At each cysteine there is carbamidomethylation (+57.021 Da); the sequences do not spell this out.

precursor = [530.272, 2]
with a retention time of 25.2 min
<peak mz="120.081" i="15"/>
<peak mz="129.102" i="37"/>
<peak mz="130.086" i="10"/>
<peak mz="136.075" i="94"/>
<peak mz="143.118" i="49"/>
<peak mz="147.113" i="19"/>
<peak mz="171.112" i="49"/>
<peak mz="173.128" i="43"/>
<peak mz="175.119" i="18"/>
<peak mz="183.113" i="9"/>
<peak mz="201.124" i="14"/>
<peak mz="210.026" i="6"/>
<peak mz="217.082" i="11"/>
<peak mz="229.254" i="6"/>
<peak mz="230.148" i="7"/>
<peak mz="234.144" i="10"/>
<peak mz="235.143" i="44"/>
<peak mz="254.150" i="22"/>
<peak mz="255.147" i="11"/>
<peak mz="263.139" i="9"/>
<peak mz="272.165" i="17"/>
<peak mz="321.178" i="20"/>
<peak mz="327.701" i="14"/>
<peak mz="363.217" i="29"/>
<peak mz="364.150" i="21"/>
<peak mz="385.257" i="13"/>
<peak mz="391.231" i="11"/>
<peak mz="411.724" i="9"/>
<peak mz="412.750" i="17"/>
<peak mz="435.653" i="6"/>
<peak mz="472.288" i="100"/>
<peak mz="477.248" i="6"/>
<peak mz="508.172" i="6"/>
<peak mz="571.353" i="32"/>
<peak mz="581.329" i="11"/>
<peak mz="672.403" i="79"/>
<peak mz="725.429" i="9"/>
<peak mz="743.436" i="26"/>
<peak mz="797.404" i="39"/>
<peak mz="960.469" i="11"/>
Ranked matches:
1) VYSEFISSK (secure, 99%)
Molecular formula: C49H74N10O16
Monoisotopic mass: 1058.5284 Da
Matched intensity: 35%
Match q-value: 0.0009
Ions assigned:
- Imm-F, 120.081
- y1-H2O, 129.102
- y1-NH3, 130.086
- Imm-Y, 136.075
- y1, 147.113
- y2, 234.144
- a2, 235.143
- b2, 263.139
- y3, 321.178
- int(SEF), 364.150
- y5, 581.329
- y7, 797.404
- y8, 960.469

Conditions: The study asks how the CCCH zinc finger protein MD3 controls male gametocyte development in Plasmodium falciparum. Proximity labelling (BioID) of MD3 in gametocytes, followed by mass spectrometry of the biotinylated proteins, was used to map its interaction network. Conditions of this sample: organism: Plasmodium falciparum. Enzymatic digestion was performed using trypsin. Note that fragmentation was by HCD.